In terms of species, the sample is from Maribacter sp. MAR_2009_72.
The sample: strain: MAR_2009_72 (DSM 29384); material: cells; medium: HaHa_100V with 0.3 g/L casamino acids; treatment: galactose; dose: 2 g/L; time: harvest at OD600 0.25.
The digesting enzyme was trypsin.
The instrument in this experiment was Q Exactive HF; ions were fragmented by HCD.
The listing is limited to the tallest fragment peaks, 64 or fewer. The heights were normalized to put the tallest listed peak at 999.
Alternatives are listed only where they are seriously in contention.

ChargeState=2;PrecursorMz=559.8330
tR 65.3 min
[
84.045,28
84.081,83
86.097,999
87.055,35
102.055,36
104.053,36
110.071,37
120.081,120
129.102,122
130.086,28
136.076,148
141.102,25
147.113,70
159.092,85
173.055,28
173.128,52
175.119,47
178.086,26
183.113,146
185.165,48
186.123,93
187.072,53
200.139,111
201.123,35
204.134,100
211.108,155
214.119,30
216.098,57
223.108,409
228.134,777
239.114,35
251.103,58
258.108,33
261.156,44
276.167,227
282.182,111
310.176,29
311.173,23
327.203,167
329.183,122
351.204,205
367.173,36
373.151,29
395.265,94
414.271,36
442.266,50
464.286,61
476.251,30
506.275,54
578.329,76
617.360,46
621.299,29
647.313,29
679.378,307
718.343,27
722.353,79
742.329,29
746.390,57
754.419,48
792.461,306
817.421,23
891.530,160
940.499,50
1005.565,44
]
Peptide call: LNVLTNIFGK (99%)
PTMs: none
Calculated mass: 1117.6495 Da
Mass error: +1.7 ppm
Matched intensity: 64%
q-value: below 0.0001
Observed mass: 1117.651 Da
Annotation: y(1)+ +K (147.113), y(2)+ +G (204.134), y(3)+ +F (351.204), y(4)+ +I (464.286), y(5)+ +N (578.329), y(6)+ +T (679.378), y(7)+ +L (792.461), y(8)+ +V (891.530), y(9)+ +N (1005.565), b(2)+ +LN (228.134), b(3)+ +V (327.203), y(1)-H2O+ (129.102), y(1)-NH3+ (130.086), y(2)-H2O+ (186.123), b(2)-NH3+ (211.108), b(3)-NH3+ (310.176), a(2)+ (200.139), int NV (214.119), int TN (216.098), int LTN-H2O (311.173), int LTN (329.183), int LTNI (442.266), int TNIF (476.251), K-NH3 immonium (84.081), L/I immonium (86.097), N immonium (87.055), F immonium (120.081)